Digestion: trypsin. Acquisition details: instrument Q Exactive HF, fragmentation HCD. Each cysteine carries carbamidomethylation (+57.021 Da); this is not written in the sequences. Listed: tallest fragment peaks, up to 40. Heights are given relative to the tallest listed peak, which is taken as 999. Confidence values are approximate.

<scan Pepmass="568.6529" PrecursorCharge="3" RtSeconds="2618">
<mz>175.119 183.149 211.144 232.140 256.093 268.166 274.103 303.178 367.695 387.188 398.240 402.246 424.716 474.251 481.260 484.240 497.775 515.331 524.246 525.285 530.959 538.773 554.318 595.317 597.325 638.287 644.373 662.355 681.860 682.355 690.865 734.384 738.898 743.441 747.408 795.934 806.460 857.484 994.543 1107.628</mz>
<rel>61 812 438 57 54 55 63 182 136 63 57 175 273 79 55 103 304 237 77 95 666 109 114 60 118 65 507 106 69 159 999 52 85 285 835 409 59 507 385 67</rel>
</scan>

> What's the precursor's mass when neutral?
Neutral mass = 3 × (m/z − 1.00728) = 1702.937 Da.

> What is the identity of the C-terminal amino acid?
It is arginine (R).

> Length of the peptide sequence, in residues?
Length: 16 residues.

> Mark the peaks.
175.119 y1+, 183.149 a2+, 211.144 b2+, 232.140 y2+, 256.093 GSE-H2O internal, 268.166 PLG internal, 274.103 GSE internal, 303.178 y3+, 387.188 LGSE internal, 402.246 y4+, 481.260 b9++, 484.240 PLGSE internal, 497.775 y9++, 515.331 y5+, 530.959 y15+++, 554.318 y10++, 595.317 b11++, 597.325 b6+, 644.373 y6+, 662.355 y12++, 681.860 y13-H2O++, 682.355 y13-NH3++, 690.865 y13++, 738.898 y14-NH3++, 743.441 y7+, 747.408 y14++, 795.934 y15++, 857.484 y8+, 994.543 y9+, 1107.628 y10+

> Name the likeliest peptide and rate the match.
- IPLGSEIHNVELVAGR: very strong